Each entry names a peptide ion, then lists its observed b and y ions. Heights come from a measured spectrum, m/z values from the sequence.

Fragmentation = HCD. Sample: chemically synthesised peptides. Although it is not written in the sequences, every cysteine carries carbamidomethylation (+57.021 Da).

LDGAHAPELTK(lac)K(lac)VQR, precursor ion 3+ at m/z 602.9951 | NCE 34
175.119=43.1 y1
229.118=11.9 b2
247.622=1.1 b5++
283.140=1.2 b6++
301.685=4.9 y4++
303.178=36.2 y2
396.188=3.2 b8++
401.743=11.1 y5++
402.246=70.1 y3
452.267=7.5 y6++
494.236=14.4 b5
503.254=1.8 b10++
565.273=60.9 b6
602.362=100.0 y4
603.312=3.1 b11++
621.856=1.2 y9++
662.326=2.5 b7
703.370=3.1 b12++
725.904=2.4 y11++
789.934=2.1 y13++
791.368=45.3 b8
802.478=73.4 y5
847.447=5.4 y14++
903.526=54.2 y6
904.452=16.4 b9
1005.500=9.9 b10
1016.610=9.8 y7
1145.652=2.5 y8
1205.616=9.1 b11
1242.705=33.3 y9
1313.742=6.3 y10
1405.732=1.9 b12

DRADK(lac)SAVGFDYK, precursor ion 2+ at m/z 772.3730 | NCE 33
147.113=31.8 y1
272.135=1.8 b2
310.176=68.8 y2
343.172=3.0 b3
373.177=1.1 b6++
408.696=2.5 b7++
425.203=13.1 y3
458.199=18.9 b4
458.230=1.0 b8++
486.741=1.9 b9++
543.777=0.7 y9++
572.271=4.6 y4
629.293=16.6 y5
658.315=4.8 b5
714.859=10.7 y12++
728.361=5.4 y6
745.348=6.4 b6
799.398=2.5 y7
816.385=23.9 b7
886.430=6.2 y8
915.453=23.9 b8
972.474=19.5 b9
1086.547=6.4 y9
1119.543=19.7 b10
1201.573=1.1 y10
1234.570=100.0 b11
1272.611=1.9 y11
1397.633=10.5 b12

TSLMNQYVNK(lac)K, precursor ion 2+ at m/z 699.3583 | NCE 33
147.113=14.8 y1
189.087=40.6 b2
302.171=42.4 b3
347.229=52.7 y2
426.235=5.3 y6++
433.212=6.1 b4
461.272=99.1 y3
483.256=2.2 y7++
547.254=6.4 b5
548.776=1.9 y8++
560.340=66.4 y4
675.313=4.0 b6
723.404=85.2 y5
851.462=31.8 y6
965.505=100.0 y7
1096.546=77.3 y8
1209.630=18.3 y9
1296.662=2.8 y10

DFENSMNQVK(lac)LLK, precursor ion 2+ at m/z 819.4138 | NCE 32
147.113=77.0 y1
260.197=38.0 y2
263.103=100.0 b2
373.281=45.7 y3
392.145=30.7 b3
573.397=59.8 y4
593.220=26.5 b5
672.465=29.2 y5
724.261=2.3 b6
746.361=9.3 b12++
800.524=26.6 y6
914.567=49.3 y7
1045.607=16.5 y8
1065.431=5.8 b9
1132.639=36.5 y9
1246.682=54.0 y10
1378.631=1.6 b11

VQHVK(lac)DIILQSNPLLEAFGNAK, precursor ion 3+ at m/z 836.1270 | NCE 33
147.113=15.6 y1
218.150=15.7 y2
228.134=30.0 b2
332.193=12.7 y3
365.193=19.1 b3
389.214=18.9 y4
446.748=17.9 b7++
464.262=26.0 b4
503.290=20.5 b8++
530.295=30.0 y10++
536.283=24.3 y5
607.320=37.7 y6
664.378=14.2 b5
736.362=47.4 y7
779.405=50.9 b6
849.446=50.5 y8
892.489=85.4 b7
962.531=24.4 y9
1005.573=100.0 b8
1059.583=96.8 y10
1118.657=43.8 b9
1260.658=34.6 y12

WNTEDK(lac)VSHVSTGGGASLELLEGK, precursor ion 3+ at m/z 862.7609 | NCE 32
147.113=16.5 y1
204.134=99.9 y2
301.130=91.7 b2
333.177=53.9 y3
401.239=0.9 y7++
402.177=25.1 b3
446.261=62.1 y4
531.220=6.0 b4
559.345=63.1 y5
585.265=6.9 b9++
634.799=2.6 b10++
646.247=10.1 b5
678.315=3.3 b11++
688.388=51.6 y6
709.380=5.0 y15++
757.350=6.9 b13++
777.910=13.5 y16++
801.472=19.6 y7
814.371=1.3 b15++
821.426=24.7 y17++
846.363=11.4 b6
849.890=0.6 b16++
870.960=17.1 y18++
888.504=47.8 y8
893.406=8.9 b17++
945.431=1.0 b7
959.541=21.0 y9
971.018=25.9 y19++
1014.469=1.3 b19++
1016.562=18.8 y10
1028.531=35.9 y20++
1032.463=4.5 b8
1073.584=37.6 y11
1093.053=28.1 y21++
1127.553=0.8 b21++
1130.605=58.3 y12
1143.577=86.3 y22++
1169.522=14.0 b9
1192.074=30.4 b22++
1200.598=42.8 y23++
1220.585=2.2 b23++
1231.653=43.7 y13
1268.591=2.1 b10
1318.685=100.0 y14
1355.623=3.0 b11
1417.753=27.4 y15
1513.692=2.4 b13
1554.812=8.7 y16
1570.713=1.8 b14
1641.844=17.4 y17
1740.913=2.5 y18

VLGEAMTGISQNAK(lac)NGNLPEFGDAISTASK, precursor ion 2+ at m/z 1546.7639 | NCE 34
147.113=6.1 y1
213.160=7.3 b2
234.145=10.8 y2
305.182=16.5 y3
406.230=15.4 y4
470.261=4.5 b5
493.262=55.7 y5
601.301=8.8 b6
606.346=12.6 y6
677.383=24.7 y7
702.349=5.6 b7
759.371=5.8 b8
849.431=22.4 y9
872.455=9.4 b9
996.500=19.7 y10
1125.542=8.1 y11
1222.595=100.0 y12
1272.625=4.6 b13
1335.679=15.1 y13
1506.743=15.2 y15
1620.786=6.9 y16

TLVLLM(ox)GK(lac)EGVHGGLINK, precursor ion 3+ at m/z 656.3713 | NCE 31
147.113=11.9 y1
215.139=100.0 b2
261.156=28.5 y2
314.207=42.7 b3
369.716=3.5 y7++
374.240=7.9 y3
419.251=1.1 y8++
427.292=9.0 b4
447.761=2.4 y9++
487.324=1.3 y4
512.283=1.4 y10++
540.376=1.9 b5
544.345=3.6 y5
601.367=16.2 y6
612.341=2.9 y11++
640.852=21.4 y12++
683.874=0.6 b12++
687.411=0.5 b6
712.384=0.2 b13++
714.369=24.2 y13++
738.426=14.3 y7
740.895=0.4 b14++
744.432=0.5 b7
770.911=24.7 y14++
827.453=14.3 y15++
837.494=1.5 y8
876.987=8.9 y16++
894.516=10.7 y9
933.529=0.1 y17++
944.549=0.1 b8
1023.558=12.8 y10
1223.674=1.8 y11
1280.696=13.6 y12
1427.731=2.0 y13
1540.815=0.2 y14

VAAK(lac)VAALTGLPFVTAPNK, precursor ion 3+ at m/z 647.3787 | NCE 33
147.113=7.3 y1
171.113=7.3 b2
242.150=3.9 b3
261.156=6.0 y2
306.689=2.0 b6++
342.208=8.5 b7++
358.208=64.4 y3
398.750=1.8 b8++
429.246=20.5 y4
437.245=46.7 y8++
442.266=18.6 b4
449.274=1.9 b9++
493.787=2.1 y9++
530.293=30.1 y5
541.334=11.1 b5
612.372=17.0 b6
629.362=36.5 y6
629.364=36.5 y12++
683.409=39.3 b7
776.430=26.3 y7
796.493=13.4 b8
873.483=100.0 y8
897.540=3.4 b9
954.562=4.9 b10
986.567=2.6 y9
1043.588=7.9 y10
1067.646=1.9 b11
1144.636=5.5 y11

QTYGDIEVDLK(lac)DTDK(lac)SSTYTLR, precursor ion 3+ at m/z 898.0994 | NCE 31
175.119=88.2 y1
230.114=23.0 b2
288.203=26.0 y2
389.251=55.9 y3
414.217=5.3 y7++
552.314=20.4 y4
565.225=31.6 b5
653.362=28.4 y5
678.309=16.1 b6
725.341=3.1 b12++
740.394=58.3 y6
779.883=6.5 y12++
807.352=30.9 b7
827.426=100.0 y7
906.420=5.5 b8
943.473=13.7 y15++
1021.447=17.5 b9
1027.542=22.6 y8
1134.531=21.3 b10
1142.569=13.3 y9
1150.561=8.5 y19++
1243.616=28.3 y10
1259.590=3.8 b21++
1282.616=1.5 y21++
1358.643=23.0 y11
1558.760=3.9 y12
1786.870=1.2 y14

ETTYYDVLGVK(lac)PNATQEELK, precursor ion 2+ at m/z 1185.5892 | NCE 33
147.113=4.6 y1
231.098=4.3 b2
260.197=4.1 y2
332.145=7.1 b3
389.239=2.9 y3
495.209=4.9 b4
518.282=7.4 y4
646.341=8.5 y5
747.388=15.4 y6
773.299=4.6 b6
818.425=11.9 y7
872.367=4.1 b7
932.468=6.1 y8
1029.521=100.0 y9
1229.637=45.6 y10
1328.706=7.4 y11
1385.727=40.6 y12
1498.811=21.6 y13
1597.880=6.6 y14
1712.906=3.8 y15

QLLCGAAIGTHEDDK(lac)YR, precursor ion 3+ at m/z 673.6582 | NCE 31
175.119=28.5 y1
242.150=69.6 b2
327.166=6.1 y4++
338.182=4.4 y2
355.234=26.2 b3
384.680=1.1 y5++
515.265=0.7 b4
517.731=57.7 y7++
538.298=29.9 y3
568.254=7.9 y8++
572.286=3.0 b5
596.765=40.8 y9++
643.323=9.9 b6
653.307=51.0 y10++
688.826=18.7 y11++
724.344=19.0 y12++
752.855=100.0 y13++
768.352=27.1 y5
827.444=4.9 b8
897.395=35.1 y6
1034.454=31.8 y7
1135.501=15.3 y8
1192.523=75.9 y9
1305.607=15.7 y10
1376.644=14.0 y11
1504.703=4.7 y13